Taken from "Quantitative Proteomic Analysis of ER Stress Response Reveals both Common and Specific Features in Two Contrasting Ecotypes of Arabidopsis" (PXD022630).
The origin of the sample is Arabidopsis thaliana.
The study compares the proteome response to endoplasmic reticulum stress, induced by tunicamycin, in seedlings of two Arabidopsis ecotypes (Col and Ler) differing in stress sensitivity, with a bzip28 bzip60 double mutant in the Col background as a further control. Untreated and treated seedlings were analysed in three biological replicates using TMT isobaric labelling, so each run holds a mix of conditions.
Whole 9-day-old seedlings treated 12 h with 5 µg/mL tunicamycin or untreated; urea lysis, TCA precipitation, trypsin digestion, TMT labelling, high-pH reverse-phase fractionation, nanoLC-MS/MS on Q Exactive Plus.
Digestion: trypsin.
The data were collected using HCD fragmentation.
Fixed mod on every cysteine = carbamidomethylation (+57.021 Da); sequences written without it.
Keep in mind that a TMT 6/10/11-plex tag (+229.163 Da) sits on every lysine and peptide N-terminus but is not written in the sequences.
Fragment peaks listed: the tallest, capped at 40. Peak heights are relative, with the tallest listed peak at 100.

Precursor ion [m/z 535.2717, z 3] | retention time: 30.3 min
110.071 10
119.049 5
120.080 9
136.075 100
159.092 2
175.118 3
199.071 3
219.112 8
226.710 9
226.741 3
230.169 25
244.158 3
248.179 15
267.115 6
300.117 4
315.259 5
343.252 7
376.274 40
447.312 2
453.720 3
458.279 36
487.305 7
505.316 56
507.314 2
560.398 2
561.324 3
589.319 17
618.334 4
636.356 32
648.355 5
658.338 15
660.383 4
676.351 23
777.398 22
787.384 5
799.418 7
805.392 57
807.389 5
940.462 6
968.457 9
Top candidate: IDMSEYMEK - firm, 99%
Elemental formula: C64[13C]8H116N12[15N]2O22S2
Calculated monoisotopic mass: 1602.8039 Da
Mass error: -6.6 ppm
Intensity explained: 83%
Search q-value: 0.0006
Neutral mass: 1602.793 Da
Explained peaks: Imm-Y = 136.075; intact tag = 230.169; y2-H2O++ = 244.158; a1 = 315.259; b1 = 343.252; y1 = 376.274; b2 = 458.279; y2-H2O = 487.305; y2 = 505.316; a3 = 561.324; b3 = 589.319; y3 = 636.356; a4 = 648.355; b4-H2O = 658.338; b4 = 676.351; a5 = 777.398; b5-H2O = 787.384; y4 = 799.418; b5 = 805.392; a6 = 940.462; b6 = 968.457